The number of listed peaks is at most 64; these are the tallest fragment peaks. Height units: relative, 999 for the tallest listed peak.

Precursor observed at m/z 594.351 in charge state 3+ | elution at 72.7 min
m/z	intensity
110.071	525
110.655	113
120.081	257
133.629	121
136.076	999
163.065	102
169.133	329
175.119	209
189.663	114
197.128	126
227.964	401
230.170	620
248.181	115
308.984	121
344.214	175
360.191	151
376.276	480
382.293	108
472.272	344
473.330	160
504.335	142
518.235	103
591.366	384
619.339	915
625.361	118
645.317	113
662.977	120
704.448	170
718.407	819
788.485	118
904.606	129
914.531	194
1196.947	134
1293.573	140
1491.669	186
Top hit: (+229.16)-NAGFVPVYLSQK(+229.16) (99%)
Modifications: a TMT 6/10/11-plex tag on the N-terminus and a TMT 6/10/11-plex tag on K12 | Formula: C78[13C]8H135N17[15N]2O21 | Explained intensity: 65% | Bonds covered: 9 of 11 | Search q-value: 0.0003 | Protein: RNA cytidine acetyltransferase (l(1)G0020, Q9W3C1) | Taxon: Drosophila melanogaster | Residues the ladder does not order: A2-G3, P6-V7
Fragment annotation: immonium Y = 136.08, b4 = 619.34, b5 = 718.41, intact tag = 230.17, y1 = 376.28, y3 = 591.37, b3 = 472.27, int(VP-CO) = 169.13, immonium F = 120.08, b7 = 914.53, b1 = 344.21, y4 = 704.45, int(PVY) = 360.19, y2 = 504.34, int(VP) = 197.13

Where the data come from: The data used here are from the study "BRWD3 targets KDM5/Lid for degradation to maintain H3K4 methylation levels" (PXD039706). The sample was sourced from Drosophila melanogaster. 18-24 h embryos lysed in NP40 buffer; anti-HA magnetic bead IP; methanol/chloroform precipitation, trypsin digestion, TMT10plex labelling, pooled; MudPIT (C18/SCX) nanoLC-MS/MS with data-dependent HCD on Orbitrap. Experimental condition: material: embryos; time: 18-24 h after egg laying; extract: anti-HA immunoprecipitation; mixed conditions: BRWD3-HA IP and Oregon-R control IP, 3 replicates each. The proteins underwent trypsin digestion. Recorded with HCD fragmentation (instrument: Orbitrap Fusion).